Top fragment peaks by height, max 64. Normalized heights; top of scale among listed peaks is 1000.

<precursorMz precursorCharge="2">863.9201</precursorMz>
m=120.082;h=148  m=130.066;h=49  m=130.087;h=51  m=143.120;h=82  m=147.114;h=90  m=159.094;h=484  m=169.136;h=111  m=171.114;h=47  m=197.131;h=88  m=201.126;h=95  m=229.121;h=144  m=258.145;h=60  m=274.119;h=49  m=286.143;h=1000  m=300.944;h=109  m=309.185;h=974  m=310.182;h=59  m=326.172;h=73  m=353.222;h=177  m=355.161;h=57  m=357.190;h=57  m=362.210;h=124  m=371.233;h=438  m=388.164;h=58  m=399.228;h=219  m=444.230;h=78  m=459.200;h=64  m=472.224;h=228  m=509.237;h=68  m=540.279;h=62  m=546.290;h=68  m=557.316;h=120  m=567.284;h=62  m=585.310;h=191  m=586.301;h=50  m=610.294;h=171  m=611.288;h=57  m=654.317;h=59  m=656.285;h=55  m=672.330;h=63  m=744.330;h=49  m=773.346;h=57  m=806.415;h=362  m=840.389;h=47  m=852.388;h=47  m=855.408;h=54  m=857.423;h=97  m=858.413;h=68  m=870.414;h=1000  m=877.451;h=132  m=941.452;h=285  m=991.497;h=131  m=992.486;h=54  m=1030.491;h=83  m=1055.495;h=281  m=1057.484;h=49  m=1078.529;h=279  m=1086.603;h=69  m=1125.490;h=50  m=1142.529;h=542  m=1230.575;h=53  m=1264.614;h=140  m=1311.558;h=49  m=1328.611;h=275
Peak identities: 870.414 -> y8+; 286.143 -> b3+; 1142.529 -> y11+; 159.094 -> immonium W; 371.233 -> a4+; 806.415 -> y8-CH4SO+; 941.452 -> y9+; 1055.495 -> y10+; 1078.529 -> y11-CH4SO+; 1328.611 -> y12+; 472.224 -> internal DGLW; 399.228 -> b4+; 585.310 -> b5+; 610.294 -> y6+; 229.121 -> b2+; 1264.614 -> y12-CH4SO+; 877.451 -> y9-CH4SO+; 991.497 -> y10-CH4SO+; 362.210 -> y4+; 557.316 -> a5+; 857.423 -> b8+; 201.126 -> a2+; 147.114 -> y1+; 143.120 -> internal GL-CO; 444.230 -> internal GLWS; 258.145 -> a3+; 388.164 -> internal WSN; 855.408 -> precursor-NH3++; 130.087 -> y1-NH3+; 171.114 -> internal GL
Sequence: IDGLWSNAPYTM[Oxidation]SGAK 99%
Molecular formula: C76H115N19O25S | Intensity explained: 69% | Protein match: dextransucrase (KIJ07_01180, A0ABS7V231) | Taxon: Leuconostoc gelidum | Order not fixed by the main ion series: I1-D2, P9-Y10, T11-M12, S13-A15

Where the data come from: Sample details: material: bacterial cells; medium: meat simulation medium; time: exponential growth phase. Cleavage enzyme: trypsin. How were the spectra acquired? On Q Exactive HF-X, using HCD.